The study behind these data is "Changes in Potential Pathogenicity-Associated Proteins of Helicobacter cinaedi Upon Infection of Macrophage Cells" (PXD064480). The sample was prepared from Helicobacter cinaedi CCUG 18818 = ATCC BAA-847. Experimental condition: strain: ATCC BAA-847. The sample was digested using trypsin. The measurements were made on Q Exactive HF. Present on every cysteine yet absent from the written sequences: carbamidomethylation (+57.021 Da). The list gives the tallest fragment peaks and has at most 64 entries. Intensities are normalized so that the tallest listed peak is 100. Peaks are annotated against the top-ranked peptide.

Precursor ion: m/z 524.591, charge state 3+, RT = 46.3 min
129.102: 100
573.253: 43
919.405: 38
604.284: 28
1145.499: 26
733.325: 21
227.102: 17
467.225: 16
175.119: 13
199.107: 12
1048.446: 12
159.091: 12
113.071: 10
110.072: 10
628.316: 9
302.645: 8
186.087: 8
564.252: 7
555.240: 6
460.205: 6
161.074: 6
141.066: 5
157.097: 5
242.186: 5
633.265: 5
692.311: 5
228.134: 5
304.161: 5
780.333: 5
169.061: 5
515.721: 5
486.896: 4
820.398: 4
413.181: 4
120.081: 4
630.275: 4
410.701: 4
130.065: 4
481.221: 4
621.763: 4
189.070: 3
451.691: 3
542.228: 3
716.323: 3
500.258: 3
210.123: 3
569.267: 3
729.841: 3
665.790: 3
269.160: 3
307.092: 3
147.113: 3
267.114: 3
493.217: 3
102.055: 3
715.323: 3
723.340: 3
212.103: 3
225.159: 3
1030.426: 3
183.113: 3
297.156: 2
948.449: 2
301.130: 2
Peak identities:
102.055: imm(E)
110.072: imm(H)
159.091: imm(W)
175.119: y1+
186.087: int AN
199.107: int PE-CO
212.103: int NP
225.159: b2-NH3+
227.102: int PE
242.186: b2+
301.130: int HY
302.645: y4++
304.161: y2+
413.181: int PEW
451.691: y6-NH3++
460.205: y6++
467.225: y3+
486.896: y11+++
515.721: y7-H2O++
564.252: y8-H2O++
573.253: y8++
604.284: y4+
621.763: y9-NH3++
630.275: y9++
665.790: y10++
729.841: y11++
733.325: y5+
919.405: y6+
1048.446: y7+
1145.499: y8+
Possible sequences:
- LKANPEWEHYER: 99%
Mods: none; Calculated monoisotopic mass: 1570.7528 Da; Bond coverage: 11 of 11; Source protein: Phospholipase D domain protein (HCBAA847_2108, A0AAI8MPJ3); Species: Helicobacter cinaedi; Measured neutral mass: 1570.751 Da